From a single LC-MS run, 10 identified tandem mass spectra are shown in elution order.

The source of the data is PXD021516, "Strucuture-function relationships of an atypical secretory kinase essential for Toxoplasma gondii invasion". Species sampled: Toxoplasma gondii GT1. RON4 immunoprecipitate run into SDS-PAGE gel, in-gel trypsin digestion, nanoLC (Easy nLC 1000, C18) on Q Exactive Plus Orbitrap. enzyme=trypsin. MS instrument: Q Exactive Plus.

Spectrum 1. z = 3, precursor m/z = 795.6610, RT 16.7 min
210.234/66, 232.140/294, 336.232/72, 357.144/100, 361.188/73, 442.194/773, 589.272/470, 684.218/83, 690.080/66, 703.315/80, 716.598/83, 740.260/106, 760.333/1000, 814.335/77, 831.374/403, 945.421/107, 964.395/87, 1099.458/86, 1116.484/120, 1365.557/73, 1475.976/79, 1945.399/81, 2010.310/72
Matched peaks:
y8 760.333
b4 442.194
y6 589.272
y9 831.374
y2 232.140
y12 1116.484
y10 945.421
internal PSGD 357.144
y12-NH3 1099.458
y7 703.315
y9-NH3 814.335
y3 361.188
Call: SPQEPSGDGGGNDAGNNAGNGGNEGR
Confidence: 90%
Modified residues: none; Bonds covered: 9 of 25

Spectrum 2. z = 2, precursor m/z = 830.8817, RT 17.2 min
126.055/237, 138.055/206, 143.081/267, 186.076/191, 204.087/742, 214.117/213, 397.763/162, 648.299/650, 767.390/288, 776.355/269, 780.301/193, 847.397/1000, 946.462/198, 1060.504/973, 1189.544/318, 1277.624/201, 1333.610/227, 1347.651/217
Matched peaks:
y7 847.397
y10 1060.504
y5 648.299
y11 1189.544
y6 776.355
b2 143.081
y13 1333.610
b3 214.117
y8 946.462
Call: AAANGSEGGVAQSEQER
Confidence: 99%
Modified residues: none; Bonds covered: 9 of 16; From protein: Rhoptry neck protein RON1 (TGGT1_310010, S7UT16); Position in protein: 66-82; Protein's organism: Toxoplasma gondii

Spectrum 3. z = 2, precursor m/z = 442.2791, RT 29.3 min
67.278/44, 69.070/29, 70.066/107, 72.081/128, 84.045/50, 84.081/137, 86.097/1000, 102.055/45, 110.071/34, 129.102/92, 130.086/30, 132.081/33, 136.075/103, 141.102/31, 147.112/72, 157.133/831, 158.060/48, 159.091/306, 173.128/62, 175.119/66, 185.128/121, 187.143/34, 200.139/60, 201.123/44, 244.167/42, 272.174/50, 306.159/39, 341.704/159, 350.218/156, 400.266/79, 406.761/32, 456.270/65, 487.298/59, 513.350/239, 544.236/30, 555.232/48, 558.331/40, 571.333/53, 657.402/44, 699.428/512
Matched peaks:
imm(L/I) 86.097
a2 157.133
y5 699.428
imm(W) 159.091
y4 513.350
y5-NH3^2 341.704
y5^2 350.218
imm(K-NH3) 84.081
b2 185.128
imm(P) 70.066
y1-H2O 129.102
y3 400.266
y1 147.112
internal WLR 456.270
y2 244.167
y6^2 406.761
y1-NH3 130.086
Call: AIWLRPK
Confidence: 99%
Modified residues: none; Bonds covered: 6 of 6; From protein: Putative heat shock protein 90 (TGGT1_244560, S7VTT7); Position in protein: 364-370; Protein's organism: Toxoplasma gondii

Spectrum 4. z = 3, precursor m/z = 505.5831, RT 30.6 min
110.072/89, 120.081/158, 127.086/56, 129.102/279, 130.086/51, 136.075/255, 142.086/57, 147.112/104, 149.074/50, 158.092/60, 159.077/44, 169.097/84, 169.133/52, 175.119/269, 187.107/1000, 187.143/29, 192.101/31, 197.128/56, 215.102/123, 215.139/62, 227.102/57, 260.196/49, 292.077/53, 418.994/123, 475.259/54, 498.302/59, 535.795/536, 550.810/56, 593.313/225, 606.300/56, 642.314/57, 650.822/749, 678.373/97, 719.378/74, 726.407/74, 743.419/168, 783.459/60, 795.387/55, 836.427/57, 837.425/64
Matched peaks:
a2 187.107
y12^2 650.822
y10^2 535.795
y1 175.119
y11^2 593.313
y7 743.419
imm(F) 120.081
b2 215.102
y1-NH3 158.092
y12-NH3^2 642.314
internal PV 197.128
internal PV-CO 169.133
Call: DVDDGNRPPVAGFR
Confidence: 90%
Modified residues: none; Bonds covered: 5 of 13; From protein: AAA family protein (TGGT1_211690, S7UKM4); Position in protein: 1249-1262; Protein's organism: Toxoplasma gondii

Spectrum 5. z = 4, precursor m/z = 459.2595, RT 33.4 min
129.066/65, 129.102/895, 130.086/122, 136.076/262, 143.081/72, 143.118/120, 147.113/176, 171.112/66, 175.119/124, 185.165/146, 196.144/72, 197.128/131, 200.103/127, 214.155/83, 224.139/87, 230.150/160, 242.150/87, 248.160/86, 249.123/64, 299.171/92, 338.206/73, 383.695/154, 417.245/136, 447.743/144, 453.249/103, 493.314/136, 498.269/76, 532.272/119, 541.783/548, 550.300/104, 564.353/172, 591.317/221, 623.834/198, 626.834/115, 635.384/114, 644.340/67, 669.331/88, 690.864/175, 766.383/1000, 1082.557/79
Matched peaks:
y6 766.383
y9^2 541.783
y10^2 591.317
y13^2 690.864
b6-H2O 564.353
internal TK 230.150
y6^2 383.695
y7^2 447.743
b5-H2O 493.314
y3 417.245
internal GAA 200.103
y1 175.119
internal AV-CO 143.118
y4 532.272
y11^2 626.834
b7-H2O 635.384
internal VGAA 299.171
y5 669.331
b2-H2O 224.139
b2 242.150
a2 214.155
y9 1082.557
y8^2 498.269
b3-NH3 338.206
internal AA 143.081
internal AV 171.112
internal GA 129.066
Call: QLLVGAAVSTKPHDIER
Confidence: 99%
Modified residues: none; Bonds covered: 12 of 16; From protein: Inosine-5'-monophosphate dehydrogenase (Q4VRV8); Position in protein: 227-243; Protein's organism: Toxoplasma gondii

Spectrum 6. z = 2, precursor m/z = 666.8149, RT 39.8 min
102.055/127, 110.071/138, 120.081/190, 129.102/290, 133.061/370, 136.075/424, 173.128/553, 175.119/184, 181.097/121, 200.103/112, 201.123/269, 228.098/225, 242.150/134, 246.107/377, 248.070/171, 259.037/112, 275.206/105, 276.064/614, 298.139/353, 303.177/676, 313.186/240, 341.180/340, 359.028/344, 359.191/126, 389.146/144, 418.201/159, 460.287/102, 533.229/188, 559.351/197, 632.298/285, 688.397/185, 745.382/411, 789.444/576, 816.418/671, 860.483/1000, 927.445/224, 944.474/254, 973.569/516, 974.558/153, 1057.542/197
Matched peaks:
y2 303.177
y7 816.418
b2 276.064
y6 745.382
y5 632.298
y8 944.474
internal LQA 313.186
y8-NH3 927.445
y4 533.229
y1 175.119
a2 248.070
y3 418.201
b3 389.146
Call: DC[+57.0215]LQALVDDQR
Confidence: 99%
Modified residues: carbamidomethylation on C2; Bonds covered: 9 of 10; From protein: Trehalose-phosphatase (TGGT1_297720, S7VZF6); Position in protein: 813-823; Protein's organism: Toxoplasma gondii

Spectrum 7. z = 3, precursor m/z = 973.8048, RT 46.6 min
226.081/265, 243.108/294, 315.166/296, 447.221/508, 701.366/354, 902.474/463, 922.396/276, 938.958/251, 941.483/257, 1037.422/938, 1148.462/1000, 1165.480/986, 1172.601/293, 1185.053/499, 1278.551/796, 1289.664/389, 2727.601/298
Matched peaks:
y10-NH3 1148.462
y10 1165.480
y9 1037.422
y4 447.221
b6 701.366
y3-NH3 315.166
internal QN 243.108
y8 922.396
Call: VITQQMGPGFIVQNQIQDDTC[+57.0215]VDQGK
Confidence: 90%
Modified residues: carbamidomethylation on C21; Bonds covered: 5 of 25; From protein: Putative DnaJ protein (TGGT1_258390, S7W7H7); Position in protein: 204-229; Protein's organism: Toxoplasma gondii

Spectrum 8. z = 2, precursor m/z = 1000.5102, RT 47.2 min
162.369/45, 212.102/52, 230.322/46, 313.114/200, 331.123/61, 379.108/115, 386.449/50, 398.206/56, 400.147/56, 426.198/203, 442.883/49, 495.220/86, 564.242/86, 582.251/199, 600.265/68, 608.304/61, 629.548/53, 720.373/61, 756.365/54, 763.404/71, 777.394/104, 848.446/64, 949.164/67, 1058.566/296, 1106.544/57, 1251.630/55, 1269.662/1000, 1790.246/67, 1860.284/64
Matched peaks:
y12 1269.662
y10 1058.566
b5-H2O 426.198
b4-H2O 313.114
y7 777.394
b7-H2O 600.265
y6 720.373
b4 331.123
internal PN 212.102
Call: DGGTISSIPNPLAGNVC[+57.0215]VTK
Confidence: 90%
Modified residues: carbamidomethylation on C17; Bonds covered: 5 of 19; From protein: SAG-related sequence SRS16B (TGGT1_320190, A0A125YJX4); Position in protein: 105-124; Protein's organism: Toxoplasma gondii

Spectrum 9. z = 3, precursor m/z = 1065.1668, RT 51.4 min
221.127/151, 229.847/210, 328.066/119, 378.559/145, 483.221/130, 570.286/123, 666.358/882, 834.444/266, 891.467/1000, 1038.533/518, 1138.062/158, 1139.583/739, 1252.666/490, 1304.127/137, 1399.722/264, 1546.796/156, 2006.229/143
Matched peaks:
y9 891.467
y6 666.358
y11 1139.583
y10 1038.533
y12 1252.666
y8 834.444
y13 1399.722
y21^2 1138.062
y14 1546.796
y11^2 570.286
Call: GQLSMANC[+57.0215]GPNTNSSQFFITFGPAPHLDGK
Confidence: 90%
Modified residues: carbamidomethylation on C8; Bonds covered: 9 of 29; From protein: peptidylprolyl isomerase (TGGT1_283850, S7UMS7); Position in protein: 431-460; Protein's organism: Toxoplasma gondii

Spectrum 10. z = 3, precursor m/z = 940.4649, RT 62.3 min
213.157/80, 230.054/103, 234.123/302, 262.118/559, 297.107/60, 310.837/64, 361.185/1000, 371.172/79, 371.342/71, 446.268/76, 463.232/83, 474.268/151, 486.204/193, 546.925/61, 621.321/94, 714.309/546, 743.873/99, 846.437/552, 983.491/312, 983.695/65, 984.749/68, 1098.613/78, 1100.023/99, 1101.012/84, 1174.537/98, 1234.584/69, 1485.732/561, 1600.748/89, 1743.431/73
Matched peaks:
b3 361.185
y13 1485.732
b2 262.118
y8 846.437
internal PLC[+57.0215]DLD 714.309
y9 983.491
a2 234.123
b4 474.268
y19^2 1100.023
y11-H2O^2 621.321
y14 1600.748
internal VL 213.157
internal PLC[+57.0215] 371.172
Call: NFVLFPLC[+57.0215]DLDPEYIHPVEGMSVK
Confidence: 90%
Modified residues: carbamidomethylation on C8; Bonds covered: 8 of 23; From protein: Dihydropteroate synthase (TGGT1_259550, A0A125YWG2); Position in protein: 284-307; Protein's organism: Toxoplasma gondii